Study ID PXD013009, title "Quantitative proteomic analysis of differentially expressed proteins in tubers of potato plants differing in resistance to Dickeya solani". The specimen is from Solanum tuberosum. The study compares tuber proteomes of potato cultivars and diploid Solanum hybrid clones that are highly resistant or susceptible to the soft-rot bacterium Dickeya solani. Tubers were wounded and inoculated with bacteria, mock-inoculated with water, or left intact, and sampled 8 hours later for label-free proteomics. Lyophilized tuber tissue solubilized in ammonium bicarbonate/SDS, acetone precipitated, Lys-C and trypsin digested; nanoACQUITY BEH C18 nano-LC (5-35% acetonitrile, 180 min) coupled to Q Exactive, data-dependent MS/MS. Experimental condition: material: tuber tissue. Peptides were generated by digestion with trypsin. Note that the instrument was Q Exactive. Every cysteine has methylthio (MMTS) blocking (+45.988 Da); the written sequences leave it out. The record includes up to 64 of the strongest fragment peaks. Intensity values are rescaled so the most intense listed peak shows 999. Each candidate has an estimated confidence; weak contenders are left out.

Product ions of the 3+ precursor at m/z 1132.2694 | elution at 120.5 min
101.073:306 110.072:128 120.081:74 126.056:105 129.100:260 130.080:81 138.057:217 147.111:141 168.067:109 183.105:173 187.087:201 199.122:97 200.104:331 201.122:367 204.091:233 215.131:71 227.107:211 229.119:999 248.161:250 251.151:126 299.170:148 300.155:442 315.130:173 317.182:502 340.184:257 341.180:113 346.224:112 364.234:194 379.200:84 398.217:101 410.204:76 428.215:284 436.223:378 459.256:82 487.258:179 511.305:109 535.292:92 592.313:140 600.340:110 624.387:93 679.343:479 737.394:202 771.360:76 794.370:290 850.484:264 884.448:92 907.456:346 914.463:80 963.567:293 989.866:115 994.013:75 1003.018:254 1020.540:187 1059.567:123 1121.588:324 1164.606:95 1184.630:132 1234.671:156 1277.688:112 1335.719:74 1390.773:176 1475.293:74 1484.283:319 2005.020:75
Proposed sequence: LDAQPELFIHIIPDKTNNTLTIIDSGVGMTK (99%)
PTMs: none | Chemical formula: C151H248N38O48S | Residues whose order the peaks leave open: L1-D2, P5-F8, P13-N18
Ion assignments:
110.072: imm(H)
120.081: imm(F)
147.111: y1
200.104: int AQ
201.122: a2
229.119: b2
248.161: y2
251.151: int IH
300.155: b3
315.130: int DAQ
340.184: int PEL
341.180: int PDK
364.234: int IHI
379.200: y3
398.217: int FIH
410.204: b4-H2O
428.215: b4
436.223: y4
487.258: int PELF
511.305: int LFIH
535.292: y5
592.313: y6
600.340: int PELFI
679.343: y7
737.394: int PELFIH
794.370: y8
907.456: y9
914.463: b8
994.013: y19-H2O++
1003.018: y19++
1020.540: y10
1059.567: y20++
1121.588: y11
1164.606: b10
1184.630: y22++
1234.671: y12
1277.688: b11
1335.719: y13
1390.773: b12
1475.293: y27-H2O++
2005.020: y19